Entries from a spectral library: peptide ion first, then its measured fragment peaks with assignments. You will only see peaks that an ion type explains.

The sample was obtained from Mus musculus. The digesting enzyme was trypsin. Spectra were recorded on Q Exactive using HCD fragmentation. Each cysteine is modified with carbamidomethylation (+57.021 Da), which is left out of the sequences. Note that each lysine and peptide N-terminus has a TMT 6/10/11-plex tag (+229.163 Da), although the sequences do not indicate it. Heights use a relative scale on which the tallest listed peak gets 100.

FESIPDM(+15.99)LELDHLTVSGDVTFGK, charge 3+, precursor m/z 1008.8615
mass=110.072;height=97 H immonium
mass=213.087;height=12 internal PD
mass=223.156;height=11 internal HL-CO
mass=225.098;height=12 internal DH-CO
mass=230.170;height=59 tag ion
mass=243.134;height=5 internal LE
mass=251.150;height=23 internal HL
mass=253.093;height=16 internal DH
mass=349.244;height=12 a1
mass=360.123;height=19 internal PDM(+15.99)
mass=366.177;height=16 internal LDH
mass=376.276;height=22 y1
mass=377.239;height=20 b1
mass=433.298;height=51 y2
mass=478.287;height=7 a2
mass=506.282;height=35 b2
mass=565.319;height=10 a3
mass=575.303;height=17 b3-H2O
mass=580.366;height=40 y3
mass=593.313;height=73 b3
mass=602.250;height=6 internal PDM(+15.99)LE
mass=678.403;height=26 a4
mass=681.414;height=43 y4
mass=688.387;height=26 b4-H2O
mass=706.397;height=100 b4
mass=780.481;height=34 y5
mass=836.908;height=7 b12++
mass=895.509;height=7 y6
mass=918.477;height=34 b6
mass=934.962;height=4 b14-H2O++
mass=952.531;height=19 y7
mass=1001.513;height=12 b7-CH4SO
mass=1039.563;height=37 y8
mass=1065.511;height=7 b7
mass=1114.598;height=4 b8-CH4SO
mass=1138.631;height=17 y9
mass=1239.678;height=28 y10
mass=1243.644;height=8 b9-CH4SO
mass=1352.763;height=9 y11
mass=1471.751;height=15 b11-CH4SO
mass=1472.756;height=16 b11-CH4SO iso1
mass=1535.749;height=6 b11
Confidence: 99%